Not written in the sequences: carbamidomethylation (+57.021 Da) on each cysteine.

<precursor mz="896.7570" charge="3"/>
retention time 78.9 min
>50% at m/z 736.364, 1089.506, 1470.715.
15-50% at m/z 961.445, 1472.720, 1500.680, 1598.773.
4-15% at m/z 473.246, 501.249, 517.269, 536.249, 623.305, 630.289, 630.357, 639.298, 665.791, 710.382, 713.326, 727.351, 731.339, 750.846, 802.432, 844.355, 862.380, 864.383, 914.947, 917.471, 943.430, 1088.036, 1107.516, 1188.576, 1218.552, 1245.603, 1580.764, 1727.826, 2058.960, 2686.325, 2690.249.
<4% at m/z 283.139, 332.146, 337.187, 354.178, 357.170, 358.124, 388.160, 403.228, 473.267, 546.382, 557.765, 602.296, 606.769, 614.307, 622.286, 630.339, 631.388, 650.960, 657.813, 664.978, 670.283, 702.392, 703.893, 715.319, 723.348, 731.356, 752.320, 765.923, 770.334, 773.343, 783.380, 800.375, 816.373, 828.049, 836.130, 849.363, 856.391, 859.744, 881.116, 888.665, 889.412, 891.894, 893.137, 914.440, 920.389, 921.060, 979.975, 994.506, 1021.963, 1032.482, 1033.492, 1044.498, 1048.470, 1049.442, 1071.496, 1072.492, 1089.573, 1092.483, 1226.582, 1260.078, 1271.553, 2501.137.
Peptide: GICGIETMVEQPQGVGDDTALNDLR
Conf.: almost certain, 99%
PTMs: only the fixed ones; Molecular formula: C110H182N32O42S2; Calculated monoisotopic mass: 2687.2531 Da; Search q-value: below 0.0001; Protein: Vitelline membrane outer layer protein 1-like (LOC113039093, A0A6P6IZP9)
Fragment assignments: internal PQG = 283.139, internal QPQ = 354.178, b4+ = 388.160, y3+ = 403.228, b5+ = 501.249, y4+ = 517.269, y10-H2O++ = 536.249, a6+ = 602.296, y12-H2O++ = 614.307, y12++ = 623.305, b6+ = 630.289, y5+ = 630.357, b7-H2O+ = 713.326, y14-NH3++ = 727.351, b7+ = 731.339, y7+ = 802.432, b8-H2O+ = 844.355, b8+ = 862.380, y8+ = 917.471, b9-H2O+ = 943.430, b9+ = 961.445, y9+ = 1032.482, y10-H2O+ = 1071.496, b10-H2O+ = 1072.492, y10+ = 1089.506, y11+ = 1188.576, b11+ = 1218.552, y12+ = 1245.603, y14+ = 1470.715, b14+ = 1500.680, y15-H2O+ = 1580.764, y15+ = 1598.773, y16+ = 1727.826, y19+ = 2058.960, y23-NH3+ = 2501.137

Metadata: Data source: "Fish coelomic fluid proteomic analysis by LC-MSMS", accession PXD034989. Cleaved with trypsin. The data come from timsTOF Pro.